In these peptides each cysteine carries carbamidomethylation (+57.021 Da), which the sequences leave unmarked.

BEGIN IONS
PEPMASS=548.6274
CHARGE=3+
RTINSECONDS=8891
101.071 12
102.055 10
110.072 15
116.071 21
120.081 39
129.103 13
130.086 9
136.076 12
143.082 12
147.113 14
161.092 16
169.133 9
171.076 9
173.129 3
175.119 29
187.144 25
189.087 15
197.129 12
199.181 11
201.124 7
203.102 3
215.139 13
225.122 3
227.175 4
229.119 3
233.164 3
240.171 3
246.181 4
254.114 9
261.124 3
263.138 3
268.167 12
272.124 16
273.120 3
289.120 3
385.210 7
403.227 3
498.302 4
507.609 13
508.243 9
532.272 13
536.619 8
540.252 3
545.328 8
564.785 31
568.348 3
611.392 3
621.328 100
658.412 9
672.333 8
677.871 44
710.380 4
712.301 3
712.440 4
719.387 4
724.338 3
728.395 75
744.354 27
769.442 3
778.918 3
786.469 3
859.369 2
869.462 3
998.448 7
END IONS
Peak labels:
ion	m/z
y1	175.119
y4	532.272
y6	744.354
y7	859.369
y8^2+	508.243
y9^2+	564.785
y12^2+	728.395
y13^2+	778.918
b2	189.087
b4	403.227
b11^2+	621.328
b12^2+	677.871
y2-NH3	273.120
y8-NH3	998.448
y12-H2O^2+	719.387
b2-H2O	171.076
b3-H2O	272.124
b4-H2O	385.210
a2	161.092
internal-TI-CO	187.144
internal-TI-H2O	197.129
internal-II-CO	199.181
internal-LD-CO	201.124
internal-TT	203.102
internal-TI	215.139
internal-II	227.175
internal-LD	229.119
internal-IIRD	498.302
E immonium	102.055
Sequence: STTIIIRDPDELDR
Certainty: 99%
Also possible: none
Formula: C69H118N20O26
Calculated monoisotopic mass: 1642.8526 Da
Error: +4.7 ppm
Cleavages seen: 11 of 13
From protein: Integrin beta-4 (ITGB4, P16144)
Taxon: Homo sapiens
Measured neutral mass: 1642.860 Da
Residues the ladder does not order: T3-I4, P9-D10

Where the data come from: Sample source (organism): Homo sapiens. Conditions of this sample: fraction: 10. Frag. method: HCD.